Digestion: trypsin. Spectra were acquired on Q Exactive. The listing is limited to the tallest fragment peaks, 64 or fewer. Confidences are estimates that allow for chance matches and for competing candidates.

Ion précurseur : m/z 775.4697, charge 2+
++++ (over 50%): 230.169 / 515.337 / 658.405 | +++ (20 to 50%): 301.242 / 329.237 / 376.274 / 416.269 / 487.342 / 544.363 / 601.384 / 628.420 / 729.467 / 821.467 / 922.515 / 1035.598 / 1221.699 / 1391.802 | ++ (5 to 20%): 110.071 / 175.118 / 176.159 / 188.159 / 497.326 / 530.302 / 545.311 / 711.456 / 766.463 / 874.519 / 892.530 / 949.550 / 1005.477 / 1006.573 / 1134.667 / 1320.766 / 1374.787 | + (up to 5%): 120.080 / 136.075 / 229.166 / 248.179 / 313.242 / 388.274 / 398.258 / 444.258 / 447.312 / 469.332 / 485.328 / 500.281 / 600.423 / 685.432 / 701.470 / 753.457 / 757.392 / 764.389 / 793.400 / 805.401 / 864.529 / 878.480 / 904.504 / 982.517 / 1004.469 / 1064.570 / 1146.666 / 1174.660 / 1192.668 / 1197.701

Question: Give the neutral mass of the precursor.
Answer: 1548.925 Da, where the mass equals 2 times (m/z − 1.00728).

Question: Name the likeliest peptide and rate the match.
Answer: [+229.1629]-VSVITYGGPAK[+229.1629]
Match probability: 99%
Lower-ranked matches: none found

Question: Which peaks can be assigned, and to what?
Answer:
y1 376.274
y2 447.312
y3 544.363
y4 601.384
y5 658.405
y6 821.467
y7 922.515
y8 1035.598
y9 1134.667
y10 1221.699
b1 329.237
b2 416.269
b3 515.337
b4 628.420
b5 729.467
b6 892.530
b7 949.550
b8 1006.573
b10 1174.660
y7-H2O 904.504
b2-H2O 398.258
b3-H2O 497.326
b5-H2O 711.456
b6-H2O 874.519
a1 301.242
a2 388.274
a3 487.342
a4 600.423
a5 701.470
a6 864.529
a10 1146.666
p-H2O++ 766.463
imm Y 136.075
cleaved tag 230.169

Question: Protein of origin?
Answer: Uncharacterized protein (NEMVEDRAFT_v1g207976, A7S7G8), residues 410 to 420.